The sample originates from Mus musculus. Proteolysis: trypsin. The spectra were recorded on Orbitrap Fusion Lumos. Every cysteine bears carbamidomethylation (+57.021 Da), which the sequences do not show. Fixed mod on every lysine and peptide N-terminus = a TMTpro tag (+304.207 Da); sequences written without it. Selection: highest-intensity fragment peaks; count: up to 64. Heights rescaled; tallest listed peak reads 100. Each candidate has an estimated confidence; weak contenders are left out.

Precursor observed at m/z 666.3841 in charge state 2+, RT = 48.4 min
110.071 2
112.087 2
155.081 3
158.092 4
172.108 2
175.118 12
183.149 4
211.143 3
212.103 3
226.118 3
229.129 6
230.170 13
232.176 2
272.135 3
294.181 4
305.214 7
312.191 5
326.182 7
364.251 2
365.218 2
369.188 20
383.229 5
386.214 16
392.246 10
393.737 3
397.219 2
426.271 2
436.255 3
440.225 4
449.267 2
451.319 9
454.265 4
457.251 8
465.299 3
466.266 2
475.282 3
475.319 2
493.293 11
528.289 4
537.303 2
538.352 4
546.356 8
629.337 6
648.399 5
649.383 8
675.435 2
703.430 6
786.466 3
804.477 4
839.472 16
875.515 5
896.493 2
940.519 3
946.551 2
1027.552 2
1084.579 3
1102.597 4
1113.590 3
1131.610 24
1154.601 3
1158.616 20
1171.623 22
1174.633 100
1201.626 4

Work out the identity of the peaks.
immonium R-NH3 at 112.087, y1-NH3 at 158.092, y1 at 175.118, internal PGG at 212.103, internal APG at 226.118, y5++ at 229.129, y3-NH3 at 272.135, internal TPL-H2O at 294.181, cleaved tag at 305.214, internal TPL at 312.191, a1 at 364.251, y4-NH3 at 369.188, internal PLTA at 383.229, y4 at 386.214, b1 at 392.246, y5-NH3 at 440.225, internal PLTAA at 454.265, y5 at 457.251, a2 at 465.299, b2-H2O at 475.282, b2 at 493.293, y6 at 528.289, y7 at 629.337, a4 at 675.435, b4 at 703.430, b5-H2O at 786.466, b5 at 804.477, y9 at 839.472, b6 at 875.515, y10 at 940.519, b7 at 946.551

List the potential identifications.
STPLTAAPGGR
Confidence: high
Alternatives: none in contention

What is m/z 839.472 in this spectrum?
That's y9 at m/z 839.472, in other words the last 9 residues (PLTAAPGGR), charge 1+.

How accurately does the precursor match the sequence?
The error is +0.5 ppm, given a calculated m/z of 666.3838.